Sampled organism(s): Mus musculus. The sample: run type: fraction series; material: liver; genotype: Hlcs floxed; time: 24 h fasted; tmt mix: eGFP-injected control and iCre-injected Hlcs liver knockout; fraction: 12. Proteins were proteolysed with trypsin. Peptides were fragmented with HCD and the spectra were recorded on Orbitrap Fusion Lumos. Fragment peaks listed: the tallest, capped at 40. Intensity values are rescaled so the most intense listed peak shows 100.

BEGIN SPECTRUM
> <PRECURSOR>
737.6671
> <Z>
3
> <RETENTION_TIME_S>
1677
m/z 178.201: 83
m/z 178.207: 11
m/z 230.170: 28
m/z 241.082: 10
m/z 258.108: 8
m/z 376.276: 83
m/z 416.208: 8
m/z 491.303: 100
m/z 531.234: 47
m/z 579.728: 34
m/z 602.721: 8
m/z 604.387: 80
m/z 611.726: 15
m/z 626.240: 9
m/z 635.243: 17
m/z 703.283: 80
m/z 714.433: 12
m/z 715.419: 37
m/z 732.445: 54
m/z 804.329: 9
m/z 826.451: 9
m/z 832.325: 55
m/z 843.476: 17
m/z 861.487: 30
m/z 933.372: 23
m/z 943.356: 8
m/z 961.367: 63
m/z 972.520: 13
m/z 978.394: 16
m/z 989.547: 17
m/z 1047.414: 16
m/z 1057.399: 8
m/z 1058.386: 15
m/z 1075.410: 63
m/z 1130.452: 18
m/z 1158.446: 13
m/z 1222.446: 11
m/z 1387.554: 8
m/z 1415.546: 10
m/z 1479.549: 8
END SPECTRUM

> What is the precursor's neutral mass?
2209.979 Da, found by subtracting 1.00728 from the m/z and multiplying the difference by 3.

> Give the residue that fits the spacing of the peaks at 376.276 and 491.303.
They sit 115.027 apart, and that matches aspartate (D) (residue mass 115.027).

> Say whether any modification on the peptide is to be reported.
Yes. The peptide carries the following: carbamidomethylation on C3, oxidation on M10 and a TMT 6/10/11-plex tag on K16.

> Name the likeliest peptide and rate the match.
  RVC[Carbamidomethyl]DGDEENM[Oxidation]QEQLDK[TMT6plex], confident, 99%

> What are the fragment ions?
491.303 is y2 | 376.276 is y1 | 703.283 is b6 | 604.387 is y3 | 1075.410 is b9 | 961.367 is b8 | 832.325 is b7 | 732.445 is y4 | 531.234 is b4 | 715.419 is y4-NH3 | 861.487 is y5 | 230.170 is cleaved tag | 933.372 is a8 | 989.547 is y6 | 843.476 is y5-H2O | 1047.414 is a9 | 1058.386 is b9-NH3 | 611.726 is b10++ | 1158.446 is b10-CH4SO | 972.520 is y6-NH3 | 714.433 is y4-H2O | 1222.446 is b10 | 1415.546 is b12-CH4SO | 804.329 is a7 | 416.208 is b3 | 602.721 is b10-H2O++ | 258.108 is int QE | 1479.549 is b12 | 943.356 is b8-H2O | 1057.399 is b9-H2O

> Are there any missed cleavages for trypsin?
The enzyme failed to cut after R1, giving a count of 1.

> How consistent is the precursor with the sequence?
The theoretical m/z is 737.6667, which gives an error of +0.6 ppm.

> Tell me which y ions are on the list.
y1, y2, y3, y4, y5 and y6.